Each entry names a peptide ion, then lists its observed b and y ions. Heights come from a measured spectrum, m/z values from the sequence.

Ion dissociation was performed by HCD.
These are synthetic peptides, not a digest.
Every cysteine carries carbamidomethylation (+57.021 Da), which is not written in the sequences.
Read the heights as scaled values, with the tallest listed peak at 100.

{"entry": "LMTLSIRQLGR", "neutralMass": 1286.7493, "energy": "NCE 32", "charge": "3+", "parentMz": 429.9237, "msms": [[175.119,5,"y1"],[232.140,1,"y2"],[245.132,3,"b2"],[371.738,2,"y6++"],[415.254,8,"y7++"],[471.796,11,"y8++"],[473.283,3,"y4"],[522.320,100,"y9++"],[587.840,48,"y10++"]]}

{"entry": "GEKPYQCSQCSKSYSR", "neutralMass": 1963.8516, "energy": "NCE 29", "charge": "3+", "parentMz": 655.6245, "msms": [[175.119,1,"y1"],[187.071,2,"b2"],[262.151,1,"y2"],[315.166,2,"b3"],[425.214,2,"y3"],[444.206,2,"y7++"],[512.246,8,"y4"],[551.751,2,"y9++"],[631.766,7,"y10++"],[640.341,2,"y5"],[695.796,9,"y11++"],[703.341,1,"b6"],[727.373,5,"y6"],[777.327,11,"y12++"],[825.854,100,"y13++"],[887.404,6,"y7"],[889.901,4,"y14++"],[1015.463,2,"y8"],[1102.495,3,"y9"],[1262.525,4,"y10"],[1390.584,2,"y11"]]}

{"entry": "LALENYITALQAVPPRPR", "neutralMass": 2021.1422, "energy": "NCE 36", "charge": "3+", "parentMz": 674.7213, "msms": [[175.119,14,"y1"],[185.128,88,"b2"],[272.172,23,"y2"],[298.213,14,"b3"],[311.693,18,"y5++"],[427.255,3,"b4"],[428.273,3,"y3"],[460.775,9,"y8++"],[517.317,15,"y9++"],[525.326,6,"y4"],[552.835,19,"y10++"],[603.359,85,"y11++"],[622.378,94,"y5"],[659.901,92,"y12++"],[721.447,19,"y6"],[741.433,54,"y13++"],[792.484,22,"y7"],[798.454,100,"y14++"],[862.976,88,"y15++"],[919.518,79,"y16++"],[920.542,64,"y8"],[955.036,51,"y17++"],[1033.626,9,"y9"],[1104.664,8,"y10"],[1205.711,13,"y11"],[1318.795,3,"y12"]]}

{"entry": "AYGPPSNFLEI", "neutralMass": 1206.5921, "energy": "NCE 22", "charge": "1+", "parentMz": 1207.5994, "msms": [[687.310,14,"b7"],[819.425,8,"y7"],[834.378,43,"b8"],[916.477,70,"y8"],[947.462,55,"b9"],[973.499,100,"y9"],[1076.505,73,"b10"],[1136.562,5,"y10"]]}

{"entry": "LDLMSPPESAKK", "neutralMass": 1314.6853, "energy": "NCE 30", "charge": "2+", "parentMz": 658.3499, "msms": [[147.113,19,"y1"],[229.118,40,"b2"],[342.202,52,"b3"],[378.716,5,"y7++"],[422.232,5,"y8++"],[544.294,15,"y10++"],[560.275,5,"b5"],[601.808,6,"y11++"],[659.372,15,"y6"],[756.425,100,"y7"],[843.457,88,"y8"],[974.498,35,"y9"],[1087.582,12,"y10"],[1202.609,6,"y11"]]}

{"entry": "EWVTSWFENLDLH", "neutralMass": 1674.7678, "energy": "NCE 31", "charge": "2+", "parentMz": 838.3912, "msms": [[156.077,70,"y1"],[269.161,27,"y2"],[316.129,100,"b2"],[384.188,35,"y3"],[415.198,17,"b3"],[497.272,12,"y4"],[516.245,6,"b4"],[537.256,4,"y8++"],[603.277,6,"b5"],[611.315,31,"y5"],[740.357,32,"y6"],[887.426,57,"y7"],[1073.505,38,"y8"],[1160.537,45,"y9"],[1261.585,60,"y10"],[1360.653,25,"y11"]]}

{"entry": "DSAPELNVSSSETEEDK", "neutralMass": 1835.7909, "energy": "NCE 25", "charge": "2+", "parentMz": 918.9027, "msms": [[203.066,1,"b2"],[262.140,2,"y2"],[274.103,2,"b3"],[391.182,2,"y3"],[500.199,3,"b5"],[520.225,2,"y4"],[613.283,5,"b6"],[621.273,3,"y5"],[727.326,3,"b7"],[750.315,2,"y6"],[782.355,100,"y14++"],[817.873,14,"y15++"],[826.394,7,"b8"],[837.347,4,"y7"],[924.379,7,"y8"],[1011.411,30,"y9"],[1110.480,10,"y10"],[1224.523,17,"y11"],[1337.607,7,"y12"],[1466.649,2,"y13"],[1563.702,8,"y14"]]}

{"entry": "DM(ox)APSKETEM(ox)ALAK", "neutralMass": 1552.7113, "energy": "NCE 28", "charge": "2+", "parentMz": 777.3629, "msms": [[147.113,24,"y1"],[218.150,41,"y2"],[263.070,60,"b2"],[331.234,15,"y3"],[334.107,43,"b3"],[402.271,7,"y4"],[503.213,4,"b9++"],[518.192,2,"b5"],[518.771,4,"y9++"],[549.307,8,"y5"],[562.287,2,"y10++"],[576.731,30,"b10++"],[610.813,100,"y11++"],[612.250,38,"b11++"],[646.332,58,"y12++"],[668.792,6,"b12++"],[678.349,4,"y6"],[704.310,5,"b13++"],[719.849,72,"y13++"],[775.329,9,"b7"],[779.397,13,"y7"],[876.377,2,"b8"],[908.439,19,"y8"],[1005.419,9,"b9"],[1036.534,5,"y9"],[1123.566,7,"y10"],[1152.455,3,"b10"],[1220.619,35,"y11"],[1223.492,7,"b11"],[1291.656,7,"y12"],[1336.576,5,"b12"],[1407.613,4,"b13"]]}

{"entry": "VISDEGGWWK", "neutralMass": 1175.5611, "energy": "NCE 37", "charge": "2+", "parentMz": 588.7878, "msms": [[147.113,15,"y1"],[213.160,40,"b2"],[300.192,3,"b3"],[333.192,76,"y2"],[519.271,16,"y3"],[576.293,14,"y4"],[633.314,28,"y5"],[762.357,30,"y6"],[877.384,14,"y7"],[964.416,100,"y8"],[1077.500,9,"y9"]]}

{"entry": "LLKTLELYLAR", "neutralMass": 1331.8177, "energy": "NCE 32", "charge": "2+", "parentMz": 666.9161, "msms": [[175.119,7,"y1"],[227.175,7,"b2"],[246.156,3,"y2"],[355.270,4,"b3"],[359.240,4,"y3"],[456.318,11,"b4"],[522.303,11,"y4"],[553.832,54,"y9++"],[569.402,3,"b5"],[610.374,9,"y10++"],[635.388,19,"y5"],[698.445,2,"b6"],[764.430,32,"y6"],[811.529,1,"b7"],[877.514,46,"y7"],[978.562,100,"y8"],[1106.657,30,"y9"],[1219.741,2,"y10"]]}

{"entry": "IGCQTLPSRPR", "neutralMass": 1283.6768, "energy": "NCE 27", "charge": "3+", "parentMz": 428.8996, "msms": [[171.113,3,"b2"],[175.119,2,"y1"],[272.172,1,"y2"],[306.682,4,"y5++"],[331.143,2,"b3"],[363.224,2,"y6++"],[413.748,7,"y7++"],[477.778,12,"y8++"],[557.793,25,"y9++"],[586.304,100,"y10++"],[612.358,4,"y5"]]}

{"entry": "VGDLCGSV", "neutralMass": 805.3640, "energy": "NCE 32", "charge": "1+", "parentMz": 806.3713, "msms": [[118.086,2,"y1"],[157.097,7,"b2"],[205.118,7,"y2"],[262.140,3,"y3"],[272.124,100,"b3"],[385.208,24,"b4"],[422.170,39,"y4"],[535.254,6,"y5"],[545.239,13,"b5"],[602.260,5,"b6"],[689.292,7,"b7"]]}